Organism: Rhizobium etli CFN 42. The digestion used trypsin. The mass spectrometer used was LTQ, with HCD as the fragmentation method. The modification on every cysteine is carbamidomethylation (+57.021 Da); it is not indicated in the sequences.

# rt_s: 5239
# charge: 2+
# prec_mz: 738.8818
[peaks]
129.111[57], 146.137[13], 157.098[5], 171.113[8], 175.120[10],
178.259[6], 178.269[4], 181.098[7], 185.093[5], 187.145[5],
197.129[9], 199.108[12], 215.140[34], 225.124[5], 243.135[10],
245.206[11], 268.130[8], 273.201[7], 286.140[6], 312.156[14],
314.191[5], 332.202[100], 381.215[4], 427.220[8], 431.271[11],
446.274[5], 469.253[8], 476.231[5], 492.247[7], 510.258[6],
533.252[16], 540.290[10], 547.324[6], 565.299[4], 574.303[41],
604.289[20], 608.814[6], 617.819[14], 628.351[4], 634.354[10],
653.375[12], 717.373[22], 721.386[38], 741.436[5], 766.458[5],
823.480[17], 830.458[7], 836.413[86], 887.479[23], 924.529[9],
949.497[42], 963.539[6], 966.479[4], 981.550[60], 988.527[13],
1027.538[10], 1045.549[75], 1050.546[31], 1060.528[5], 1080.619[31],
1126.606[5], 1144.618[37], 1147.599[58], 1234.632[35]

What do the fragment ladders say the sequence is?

Precursor m/z 738.8818 at 2+ works out to 1475.749 Da neutral mass.

y ions: C-terminus first, starting mass water plus a proton (19.018):
y1 175.120: +156.102 = R
y ion 446.274: +271.154 = a gap, left open
y ion 547.324: +101.050 = T
y ion 634.354: +87.030 = S
y ion 721.386: +87.032 = S
y ion 836.413: +115.027 = D
y ion 949.497: +113.084 = L/I
y ion 1050.546: +101.049 = T
y ion 1147.599: +97.053 = P
y ion 1234.632: +87.033 = S
The gap from the last y ion to the whole peptide (MH+) is 242.12, which corresponds to a gap (could be E + L/I, or K + N, in either order)

Reading from the N-terminal end, the b series starts at a proton (1.007):
b2 243.135: +242.128 = a gap (could be E + L/I, or K + N, in either order)
b4 427.220: +184.085 = a gap (could be P + S, in either order)

The steps fix {242.128}SPTLDSST{271.154}R, where a mass stands for residues that they leave open. Read L as L or I.

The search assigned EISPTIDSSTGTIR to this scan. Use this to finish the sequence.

EI weighs 242.127, for the gap of 242.128.
GTI weighs 271.153, for the gap of 271.154.
Calculated mass 1475.747 Da; observed 1475.749 Da.

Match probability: 99%
Fragment assignments: 175.12 y1; 446.27 y4; 547.32 y5; 634.35 y6; 721.39 y7; 836.41 y8; 949.50 y9; 1050.55 y10; 1147.60 y11; 574.30 y11++; 1234.63 y12; 617.82 y12++; 243.14 b2; 427.22 b4; 565.30 y11-H2O++; 608.81 y12-H2O++; 225.12 b2-H2O; 312.16 b3-H2O; 510.26 b5-H2O; 215.14 a2; 268.13 internal SPT-H2O; 286.14 internal SPT